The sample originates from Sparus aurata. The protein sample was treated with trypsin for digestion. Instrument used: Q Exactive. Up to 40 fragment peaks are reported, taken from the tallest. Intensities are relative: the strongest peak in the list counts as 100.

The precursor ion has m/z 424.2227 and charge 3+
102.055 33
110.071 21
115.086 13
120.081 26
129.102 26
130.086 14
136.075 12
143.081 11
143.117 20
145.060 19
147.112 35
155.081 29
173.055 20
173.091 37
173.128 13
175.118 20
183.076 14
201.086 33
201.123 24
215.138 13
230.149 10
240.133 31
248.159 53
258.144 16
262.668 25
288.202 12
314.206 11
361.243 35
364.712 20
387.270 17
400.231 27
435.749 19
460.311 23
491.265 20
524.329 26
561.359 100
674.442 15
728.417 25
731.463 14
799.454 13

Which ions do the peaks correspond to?
102.06 a1+, 110.07 H immonium, 115.09 int(AA-CO), 120.08 F immonium, 143.08 int(AA), 173.09 a2+, 175.12 y1+, 183.08 b2-H2O+, 201.09 b2+, 262.67 y4++, 288.20 y2+, 364.71 y6++, 387.27 y3+, 400.23 y7++, 435.75 y8++, 491.27 y9-H2O++, 524.33 y4+, 728.42 y6+, 799.45 y7+

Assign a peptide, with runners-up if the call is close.
EAAEAAGFHVLR (0.99)

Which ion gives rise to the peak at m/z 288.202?
The peak at m/z 288.202 comes from y2+, that is, the last 2 residues (LR), charge 1+.

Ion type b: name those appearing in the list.
b2.

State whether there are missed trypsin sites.
It has none.

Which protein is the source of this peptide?
Heat shock protein 14 (HSPA14, A0A671WJS2), residues 157 to 168.